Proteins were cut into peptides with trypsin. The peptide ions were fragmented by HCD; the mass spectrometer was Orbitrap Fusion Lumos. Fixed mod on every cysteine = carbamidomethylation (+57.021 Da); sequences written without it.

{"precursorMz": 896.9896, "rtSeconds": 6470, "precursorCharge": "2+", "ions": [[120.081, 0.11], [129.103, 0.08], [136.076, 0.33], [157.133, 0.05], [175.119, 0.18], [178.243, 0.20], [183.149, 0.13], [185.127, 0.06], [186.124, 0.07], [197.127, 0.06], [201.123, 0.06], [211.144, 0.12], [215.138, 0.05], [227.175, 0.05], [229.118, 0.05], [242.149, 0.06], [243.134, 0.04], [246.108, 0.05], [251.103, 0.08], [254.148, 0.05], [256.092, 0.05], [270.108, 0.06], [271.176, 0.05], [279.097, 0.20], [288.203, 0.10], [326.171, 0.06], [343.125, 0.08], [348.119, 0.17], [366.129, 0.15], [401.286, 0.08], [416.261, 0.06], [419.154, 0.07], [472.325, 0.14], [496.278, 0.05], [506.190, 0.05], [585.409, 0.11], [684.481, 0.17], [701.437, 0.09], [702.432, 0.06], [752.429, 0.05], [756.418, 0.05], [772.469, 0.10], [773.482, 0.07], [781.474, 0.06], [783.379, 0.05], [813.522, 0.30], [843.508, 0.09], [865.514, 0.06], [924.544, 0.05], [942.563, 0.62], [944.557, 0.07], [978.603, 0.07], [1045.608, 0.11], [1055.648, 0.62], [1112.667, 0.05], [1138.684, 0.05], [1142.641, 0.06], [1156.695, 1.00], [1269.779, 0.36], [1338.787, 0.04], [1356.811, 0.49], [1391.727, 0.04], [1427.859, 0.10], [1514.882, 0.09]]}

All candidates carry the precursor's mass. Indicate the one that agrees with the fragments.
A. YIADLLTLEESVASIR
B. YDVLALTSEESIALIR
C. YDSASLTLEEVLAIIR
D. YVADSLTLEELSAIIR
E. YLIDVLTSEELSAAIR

C fits best. Matched fragment ions of the b and y series: 2 for A, 7 for B, 16 for C, 4 for D and 2 for E.

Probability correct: 99%
Peak assignments: 136.076 immonium Y, 175.119 y1, 197.127 int LT-H2O, 201.123 int SL, 215.138 int LT, 227.175 int II, 229.118 int EV, 243.134 int LE, 246.108 int SAS, 251.103 a2, 271.176 y2-NH3, 279.097 b2, 288.203 y2, 348.119 b3-H2O, 366.129 b3, 401.286 y3, 419.154 b4-H2O, 472.325 y4, 506.190 b5-H2O, 585.409 y5, 684.481 y6, 813.522 y7, 942.563 y8, 1055.648 y9, 1138.684 y10-H2O, 1156.695 y10, 1269.779 y11, 1356.811 y12, 1427.859 y13, 1514.882 y14
Probable co-eluting peptide: LAGKPGDLLLFVADTETTAATALGALR/3 at m/z 895.83, with 185.127 b2, 242.149 b3, 416.261 y4, 752.429 b8, 772.469 y8, 843.508 y9, 865.514 b9, 944.557 y10, 978.603 b10, 1045.608 y11